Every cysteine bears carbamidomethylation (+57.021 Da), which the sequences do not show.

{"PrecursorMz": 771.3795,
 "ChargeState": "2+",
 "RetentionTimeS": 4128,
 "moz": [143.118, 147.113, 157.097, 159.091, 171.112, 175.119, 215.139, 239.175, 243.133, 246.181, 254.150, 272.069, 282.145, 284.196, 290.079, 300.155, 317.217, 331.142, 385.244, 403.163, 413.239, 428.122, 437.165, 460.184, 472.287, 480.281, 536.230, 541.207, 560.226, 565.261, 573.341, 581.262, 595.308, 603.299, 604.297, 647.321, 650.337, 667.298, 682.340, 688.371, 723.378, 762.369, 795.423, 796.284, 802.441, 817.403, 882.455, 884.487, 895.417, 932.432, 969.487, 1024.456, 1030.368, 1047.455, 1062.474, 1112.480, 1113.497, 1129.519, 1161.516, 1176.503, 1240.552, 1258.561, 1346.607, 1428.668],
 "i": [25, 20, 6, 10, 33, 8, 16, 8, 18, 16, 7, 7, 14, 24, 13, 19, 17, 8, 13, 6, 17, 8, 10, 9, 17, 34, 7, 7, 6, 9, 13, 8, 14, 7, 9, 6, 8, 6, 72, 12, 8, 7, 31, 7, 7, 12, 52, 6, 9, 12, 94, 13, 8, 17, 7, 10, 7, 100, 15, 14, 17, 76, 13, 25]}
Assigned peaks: 143.12 -> a2, 147.11 -> y1, 171.11 -> b2, 215.14 -> internal-IE-CO, 243.13 -> internal-IE, 246.18 -> y2, 272.07 -> internal-EC-H2O, 282.15 -> internal-GIE-H2O, 284.20 -> b3, 290.08 -> internal-EC, 300.16 -> internal-GIE, 317.22 -> y3, 385.24 -> a4, 403.16 -> internal-IEC, 413.24 -> b4, 437.17 -> internal-SDYA, 460.18 -> internal-GIEC, 480.28 -> y4, 565.26 -> y10(2+), 595.31 -> y5, 682.34 -> y6, 762.37 -> precursor-H2O(2+), 795.42 -> y7, 882.46 -> y8, 969.49 -> y9, 1062.47 -> b10, 1129.52 -> y10, 1240.55 -> y11-H2O, 1258.56 -> y11, 1428.67 -> y13
Likeliest peptide: IGIECSSISDYAVK [confident]
Modified residues: only the fixed ones | Elemental formula: C66H108N16O24S | Error: +0.1 ppm | Backbone bonds with an ion: 13 of 13 | From protein: Protein arginine N-methyltransferase 1 (PRMT1, Q99873) | Location: 115-128 | Order not fixed by the main ion series: none

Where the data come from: Derived from Homo sapiens. Conditions of this sample: strain: NB4; material: cells; medium: RPMI-1640; method: label-free nanoLC-MS/MS, Q Exactive, Top10 HCD. Dissociation method: HCD.